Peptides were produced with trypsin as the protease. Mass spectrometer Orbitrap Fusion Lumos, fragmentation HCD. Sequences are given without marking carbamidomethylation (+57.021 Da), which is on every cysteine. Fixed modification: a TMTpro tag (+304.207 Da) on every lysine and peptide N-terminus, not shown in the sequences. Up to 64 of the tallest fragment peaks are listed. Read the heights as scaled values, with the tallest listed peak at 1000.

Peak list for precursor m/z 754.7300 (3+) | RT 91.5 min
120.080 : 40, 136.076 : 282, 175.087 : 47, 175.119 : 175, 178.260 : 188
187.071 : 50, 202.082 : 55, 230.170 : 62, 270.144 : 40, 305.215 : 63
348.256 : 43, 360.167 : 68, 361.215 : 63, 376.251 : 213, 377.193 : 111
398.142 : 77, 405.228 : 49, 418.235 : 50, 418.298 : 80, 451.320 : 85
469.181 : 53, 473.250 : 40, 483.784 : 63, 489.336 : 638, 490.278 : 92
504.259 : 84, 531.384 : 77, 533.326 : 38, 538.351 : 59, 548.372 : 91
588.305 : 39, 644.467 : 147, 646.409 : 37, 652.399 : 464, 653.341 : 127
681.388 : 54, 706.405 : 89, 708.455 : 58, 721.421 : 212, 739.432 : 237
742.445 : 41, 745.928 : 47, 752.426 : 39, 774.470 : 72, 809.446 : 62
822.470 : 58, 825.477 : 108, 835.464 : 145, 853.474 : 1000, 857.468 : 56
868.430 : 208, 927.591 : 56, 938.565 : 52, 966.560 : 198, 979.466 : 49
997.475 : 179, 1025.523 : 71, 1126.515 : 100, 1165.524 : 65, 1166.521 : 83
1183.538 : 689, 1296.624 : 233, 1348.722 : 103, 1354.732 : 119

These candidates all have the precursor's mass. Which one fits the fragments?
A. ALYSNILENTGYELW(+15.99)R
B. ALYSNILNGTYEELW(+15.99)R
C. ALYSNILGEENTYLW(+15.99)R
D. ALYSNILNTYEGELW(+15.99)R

Chosen: C (ALYSNILGEENTYLW(+15.99)R). For the b and y ions, the match counts are 11 for A, 11 for B, 15 for C and 11 for D.

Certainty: high, 90%
Ions assigned: 136.08 Y immonium; 175.12 y_1; 187.07 int GE; 202.08 int SN; 305.22 intact tag; 348.26 a_1; 360.17 y_2-NH3; 376.25 b_1; 377.19 y_2; 473.25 y_3-NH3; 489.34 b_2; 490.28 y_3; 652.40 b_3; 653.34 y_4; 721.42 b_4-H2O; 739.43 b_4; 825.48 a_5; 835.46 b_5-H2O; 853.47 b_5; 868.43 y_6; 938.57 a_6; 966.56 b_6; 979.47 y_7-H2O; 997.48 y_7; 1126.52 y_8; 1165.52 y_9-H2O; 1166.52 y_9-NH3; 1183.54 y_9; 1296.62 y_10